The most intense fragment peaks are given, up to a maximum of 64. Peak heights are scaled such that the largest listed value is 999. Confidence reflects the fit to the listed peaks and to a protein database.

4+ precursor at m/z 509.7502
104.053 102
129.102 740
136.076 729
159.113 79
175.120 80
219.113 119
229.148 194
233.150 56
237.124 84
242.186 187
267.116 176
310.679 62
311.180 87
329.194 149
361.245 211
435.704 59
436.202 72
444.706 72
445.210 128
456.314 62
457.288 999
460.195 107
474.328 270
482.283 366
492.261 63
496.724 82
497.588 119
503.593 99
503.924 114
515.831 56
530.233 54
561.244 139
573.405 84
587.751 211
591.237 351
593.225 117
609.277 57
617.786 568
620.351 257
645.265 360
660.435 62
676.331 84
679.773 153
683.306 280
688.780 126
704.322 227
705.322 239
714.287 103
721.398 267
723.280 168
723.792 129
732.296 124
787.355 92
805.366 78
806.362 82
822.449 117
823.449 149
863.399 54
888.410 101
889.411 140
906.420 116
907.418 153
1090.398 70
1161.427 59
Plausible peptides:
- KAASAEDRDDDDSSVIKTI (prob. 0.90)
PTMs: none
Theoretical neutral mass: 2034.9706 Da
Precursor error: +0.6 ppm
Share of listed intensity explained: 17%
Cleavages seen: 8 of 18
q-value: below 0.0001
Protein match: Uncharacterized protein (Amuc_0126, B2ULS6)
Observed mass: 2034.972 Da
Order not fixed by the main ion series: K1-D10, T18-I19
Fragment matches: 233.15 y_2; 361.25 y_3; 474.33 y_4; 573.41 y_5; 660.44 y_6; 530.23 b_10(2+); 587.75 b_11(2+); 645.27 b_12(2+); 688.78 b_13(2+); 732.30 b_14(2+); 456.31 y_4-H2O; 679.77 b_13-H2O(2+); 723.79 b_14-NH3(2+)
Probable co-eluting peptide: DRGMMLTTYPGRK, 3+, precursor 509.26. Ions: 457.29 y_4; 460.20 b_4; 591.24 b_5; 620.35 y_5; 704.32 b_6; 721.40 y_6; 805.37 b_7; 822.45 y_7; 906.42 b_8

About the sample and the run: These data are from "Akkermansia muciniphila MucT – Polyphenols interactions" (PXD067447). The sample analysed here came from Akkermansia muciniphila ATCC BAA-835. Recorded for this sample: strain: MucT (ATCC BAA-835); material: cells; medium: basal medium; treatment: vehicle control; time: 21 h. Digestion protease: trypsin. Setup: Orbitrap Exploris 480, HCD.